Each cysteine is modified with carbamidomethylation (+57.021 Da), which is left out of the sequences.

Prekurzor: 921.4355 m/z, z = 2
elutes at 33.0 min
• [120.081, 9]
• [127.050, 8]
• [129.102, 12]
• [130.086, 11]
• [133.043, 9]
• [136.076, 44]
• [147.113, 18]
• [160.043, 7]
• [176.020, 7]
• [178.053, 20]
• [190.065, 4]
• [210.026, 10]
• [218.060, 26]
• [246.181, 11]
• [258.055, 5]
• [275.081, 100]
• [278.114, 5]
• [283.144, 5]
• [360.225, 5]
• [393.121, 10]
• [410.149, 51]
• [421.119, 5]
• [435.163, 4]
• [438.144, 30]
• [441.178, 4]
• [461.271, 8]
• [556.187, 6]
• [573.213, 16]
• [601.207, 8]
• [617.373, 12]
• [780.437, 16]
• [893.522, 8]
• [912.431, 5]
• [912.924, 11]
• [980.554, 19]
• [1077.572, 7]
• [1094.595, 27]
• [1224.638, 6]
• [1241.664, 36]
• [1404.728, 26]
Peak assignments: immonium F at 120.081, y1-18 at 129.102, y1-17 at 130.086, a1 at 133.043, immonium Y at 136.076, y1 at 147.113, a2 at 190.065, b2 at 218.060, y2 at 246.181, b3 at 275.081, int(GGY) at 278.114, y3 at 360.225, a4 at 410.149, b4 at 438.144, int(GGYY) at 441.178, y4 at 461.271, a5 at 573.213, b5 at 601.207, y5 at 617.373, y6 at 780.437, y7 at 893.522, prec-18(2+) at 912.431, prec-17(2+) at 912.924, y8 at 980.554, y9-17 at 1077.572, y9 at 1094.595, y10-17 at 1224.638, y10 at 1241.664, y11 at 1404.728
ID: CGGYYFNSIYRTNVK
Estimated probability: 99%
Other candidates: nothing close
Mods: only the fixed ones | Calculated mass: 1840.8567 Da | Mass error: -0.1 ppm | Intensity explained: 86% | Cleavages seen: 13 of 14

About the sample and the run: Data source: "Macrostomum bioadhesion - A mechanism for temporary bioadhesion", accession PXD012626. In terms of species, the sample is from Macrostomum lignano. Sample conditions: strain: DV1; material: adhesive footprints. Proteins were proteolysed with trypsin. Note that the data were acquired on Q Exactive with HCD fragmentation.